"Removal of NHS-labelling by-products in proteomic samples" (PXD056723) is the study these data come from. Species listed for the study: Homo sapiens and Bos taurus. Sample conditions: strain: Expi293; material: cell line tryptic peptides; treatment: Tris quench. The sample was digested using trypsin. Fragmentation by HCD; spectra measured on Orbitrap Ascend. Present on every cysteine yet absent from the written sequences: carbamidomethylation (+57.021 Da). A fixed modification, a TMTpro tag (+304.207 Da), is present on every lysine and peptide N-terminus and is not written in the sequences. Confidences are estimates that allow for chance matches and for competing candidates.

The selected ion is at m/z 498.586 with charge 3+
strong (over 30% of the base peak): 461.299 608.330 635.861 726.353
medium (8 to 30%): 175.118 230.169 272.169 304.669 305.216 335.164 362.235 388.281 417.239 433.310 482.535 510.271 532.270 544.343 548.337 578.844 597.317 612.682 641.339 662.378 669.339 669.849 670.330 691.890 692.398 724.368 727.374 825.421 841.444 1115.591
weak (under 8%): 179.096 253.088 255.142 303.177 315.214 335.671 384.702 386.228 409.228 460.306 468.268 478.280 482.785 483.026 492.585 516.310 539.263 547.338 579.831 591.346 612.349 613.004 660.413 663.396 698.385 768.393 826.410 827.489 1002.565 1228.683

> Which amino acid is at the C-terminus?
Arginine, i.e. R.

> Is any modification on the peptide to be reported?
No, there is none to report.

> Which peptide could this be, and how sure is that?
* YEEVHDLER, secure

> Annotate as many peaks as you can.
- y1, 175.118
- y5 2+, 335.164
- y6 2+, 384.702
- y3, 417.239
- b1, 468.268
- precursor-H2O 3+, 492.585
- y4, 532.270
- b6 2+, 539.263
- b2, 597.317
- y5, 669.339
- b3, 726.353
- y6, 768.393
- b4, 825.421

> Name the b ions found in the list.
b1, b2, b3, b4 and b6.

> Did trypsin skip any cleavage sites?
It has none.

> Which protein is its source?
Nucleosome assembly protein 1-like 4 (NAP1L4, Q99733, Homo sapiens), residues 85 to 93 (shared; other genes: 8).